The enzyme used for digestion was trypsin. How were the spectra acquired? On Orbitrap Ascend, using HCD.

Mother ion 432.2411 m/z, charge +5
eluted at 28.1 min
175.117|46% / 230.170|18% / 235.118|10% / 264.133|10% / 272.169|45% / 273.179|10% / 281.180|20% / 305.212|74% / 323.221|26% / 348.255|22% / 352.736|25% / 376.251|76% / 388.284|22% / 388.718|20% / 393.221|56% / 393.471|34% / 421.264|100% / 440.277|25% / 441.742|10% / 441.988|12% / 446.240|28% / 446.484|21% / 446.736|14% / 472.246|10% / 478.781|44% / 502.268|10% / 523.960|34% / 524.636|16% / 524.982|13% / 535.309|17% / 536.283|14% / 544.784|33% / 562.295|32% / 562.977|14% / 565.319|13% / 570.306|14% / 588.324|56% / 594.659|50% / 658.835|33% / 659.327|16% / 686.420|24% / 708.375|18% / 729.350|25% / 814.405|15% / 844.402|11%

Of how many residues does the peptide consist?
13 amino acid residues.

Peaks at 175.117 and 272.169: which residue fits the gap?
The gap is 97.052, which matches proline (P), residue mass 97.053.

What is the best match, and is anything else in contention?
[TMTpro]-APDNRETLDHK[TMTpro]PR
Conf.: 99%

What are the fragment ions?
[(175.117, "y1"), (272.169, "y2"), (352.736, "y3^2"), (421.264, "y4^2"), (281.180, "y4^3"), (478.781, "y5^2"), (523.960, "y10^3"), (562.295, "y11^3"), (594.659, "y12^3"), (376.251, "b1"), (588.324, "b3"), (544.784, "b7^2"), (658.835, "b9^2"), (570.306, "b3-18"), (536.283, "b7-17^2"), (348.255, "a1"), (305.212, "whole tag")]

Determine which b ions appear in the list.
b1, b3, b7 and b9.

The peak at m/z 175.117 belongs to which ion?
The signal at m/z 175.117 corresponds to y1, namely the last residue (R), charge 1+.

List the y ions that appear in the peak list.
y1, y2, y3, y4, y5, y10, y11 and y12.

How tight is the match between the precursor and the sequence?
Computed m/z 432.2462, giving -11.9 ppm error.